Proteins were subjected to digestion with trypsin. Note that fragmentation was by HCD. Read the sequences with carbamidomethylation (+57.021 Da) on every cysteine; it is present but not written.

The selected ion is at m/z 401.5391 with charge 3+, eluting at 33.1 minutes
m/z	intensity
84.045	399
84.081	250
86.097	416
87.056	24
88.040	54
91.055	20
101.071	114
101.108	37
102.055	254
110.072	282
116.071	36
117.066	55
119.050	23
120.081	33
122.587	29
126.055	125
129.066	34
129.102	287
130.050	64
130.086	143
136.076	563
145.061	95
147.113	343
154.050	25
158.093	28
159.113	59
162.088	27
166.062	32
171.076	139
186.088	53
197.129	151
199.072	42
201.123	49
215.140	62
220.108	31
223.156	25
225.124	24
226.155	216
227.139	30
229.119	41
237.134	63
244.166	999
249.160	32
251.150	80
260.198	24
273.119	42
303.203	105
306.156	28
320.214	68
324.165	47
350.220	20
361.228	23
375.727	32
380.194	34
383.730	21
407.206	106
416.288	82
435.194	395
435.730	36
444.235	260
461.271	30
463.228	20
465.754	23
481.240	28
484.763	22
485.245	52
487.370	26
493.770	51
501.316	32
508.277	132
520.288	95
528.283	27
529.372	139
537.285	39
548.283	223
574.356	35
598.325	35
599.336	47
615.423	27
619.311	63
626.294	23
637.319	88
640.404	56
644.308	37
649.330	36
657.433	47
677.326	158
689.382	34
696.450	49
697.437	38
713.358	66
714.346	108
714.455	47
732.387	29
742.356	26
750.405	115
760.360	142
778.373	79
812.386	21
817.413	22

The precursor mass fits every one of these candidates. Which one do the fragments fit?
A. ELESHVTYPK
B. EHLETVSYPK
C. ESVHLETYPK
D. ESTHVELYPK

ESVHLETYPK, candidate C. Matched b and y ions: 5 for A, 5 for B, 9 for C and 5 for D.

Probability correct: 99%
Assigned peaks:
147.113,y1
244.166,y2
122.587,y2²⁺
508.277,y4
637.319,y5
750.405,y6
444.235,y7²⁺
493.770,y8²⁺
537.285,y9²⁺
129.102,y1-H2O
130.086,y1-NH3
226.155,y2-H2O
227.139,y2-NH3
619.311,y5-H2O
732.387,y6-H2O
484.763,y8-H2O²⁺
528.283,y9-H2O²⁺
199.072,b2-H2O
435.194,b4-H2O
548.283,b5-H2O
677.326,b6-H2O
778.373,b7-H2O
102.055,a1
223.156,int HL-CO
237.134,int VH
251.150,int HL
306.156,int SVH-H2O
324.165,int SVH
350.220,int VHL
380.194,int HLE
481.240,int HLET
84.045,imm E-H2O
84.081,imm K-NH3
86.097,imm L/I
101.108,imm K
110.072,imm H
136.076,imm Y